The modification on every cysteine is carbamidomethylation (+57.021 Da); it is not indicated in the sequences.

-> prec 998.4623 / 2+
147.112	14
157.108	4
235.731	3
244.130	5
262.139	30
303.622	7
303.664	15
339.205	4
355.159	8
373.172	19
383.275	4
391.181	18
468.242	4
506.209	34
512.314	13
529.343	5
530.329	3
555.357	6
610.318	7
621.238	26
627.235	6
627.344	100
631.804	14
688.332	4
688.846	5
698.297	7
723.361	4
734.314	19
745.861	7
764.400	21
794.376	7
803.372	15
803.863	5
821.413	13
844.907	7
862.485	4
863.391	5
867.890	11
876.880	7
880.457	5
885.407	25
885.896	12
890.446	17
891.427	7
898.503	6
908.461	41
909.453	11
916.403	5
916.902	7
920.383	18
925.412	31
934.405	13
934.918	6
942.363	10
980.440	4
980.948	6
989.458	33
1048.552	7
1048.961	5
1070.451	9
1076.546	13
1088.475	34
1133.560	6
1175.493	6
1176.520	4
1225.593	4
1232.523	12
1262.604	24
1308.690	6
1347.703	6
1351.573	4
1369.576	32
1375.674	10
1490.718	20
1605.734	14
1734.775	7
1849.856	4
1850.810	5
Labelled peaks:
147.112	y1
262.139	y2
391.181	y3
506.209	y4
621.238	y5
734.314	y6
920.383	y8
1088.475	y10
1175.493	y11
1232.523	y12
1369.576	y13
383.275	b3
512.314	b4
627.344	b5
764.400	b6
821.413	b7
908.461	b8
1076.546	b10
1133.560	b11
1262.604	b12
631.804	b12++
1375.674	b13
1490.718	b14
745.861	b14++
1605.734	b15
803.372	b15++
1734.775	b16
867.890	b16++
925.412	b17++
244.130	y2-H2O
373.172	y3-H2O
1070.451	y10-H2O
1351.573	y13-H2O
610.318	b5-NH3
890.446	b8-H2O
891.427	b8-NH3
794.376	b15-H2O++
916.403	b17-H2O++
916.902	b17-NH3++
880.457	a8
1048.552	a10
989.458	p-H2O++
355.159	int(PAGE)
468.242	int(PAGEI)
Sequence: RILEDHGSPAGEIDDEDK (0.99)
Chemical formula: C82H130N24O34 | Precursor mass error: -4.0 ppm | Bond coverage: 14 of 17 | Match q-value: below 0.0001 | Protein match: Pericentriolar material 1 protein (PCM1, Q15154) | Protein positions: 1723-1740 | Observed mass: 1994.910 Da | Residues whose order the peaks leave open: R1-L3, P9-A10

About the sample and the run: Species listed for the study: Caenorhabditis elegans and Homo sapiens. The proteins had been digested by trypsin. MS/MS on Q Exactive HF, fragmentation by HCD.